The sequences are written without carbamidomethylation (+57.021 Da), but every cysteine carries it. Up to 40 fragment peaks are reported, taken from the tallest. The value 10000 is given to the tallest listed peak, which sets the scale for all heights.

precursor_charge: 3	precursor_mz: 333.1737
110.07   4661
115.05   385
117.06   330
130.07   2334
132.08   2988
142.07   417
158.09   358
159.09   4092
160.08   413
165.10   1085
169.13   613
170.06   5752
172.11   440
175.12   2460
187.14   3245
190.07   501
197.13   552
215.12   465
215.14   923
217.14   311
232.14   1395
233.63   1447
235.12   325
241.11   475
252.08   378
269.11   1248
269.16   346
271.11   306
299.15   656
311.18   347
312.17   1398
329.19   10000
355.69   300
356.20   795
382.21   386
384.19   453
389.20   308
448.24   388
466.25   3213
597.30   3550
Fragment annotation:
immonium H 110.07
y1-NH3 158.09
immonium W 159.09
y3 2+ 165.10
y1 175.12
int. TL-CO 187.14
int. TL-H2O 197.13
y2-NH3 215.12
int. TL 215.14
y2 232.14
y4 2+ 233.63
int. HP 235.12
int. MH-CO 241.11
int. MH 269.11
y5 2+ 299.15
y3-H2O 311.18
y3-NH3 312.17
y3 329.19
y6 2+ 355.69
y4-H2O 448.24
y4 466.25
y5 597.30
Peptide call: WTLMHPGR
Assignment confidence: 0.99
Not ruled out: nothing close
Modified residues: none | Theoretical neutral mass: 996.4964 Da | Mass error: +2.9 ppm | Explained intensity: 71% | Observed mass: 996.499 Da | Order not fixed by the main ion series: W1-T2

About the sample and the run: Origin (species): Homo sapiens. The technique used to fragment the peptides was HCD.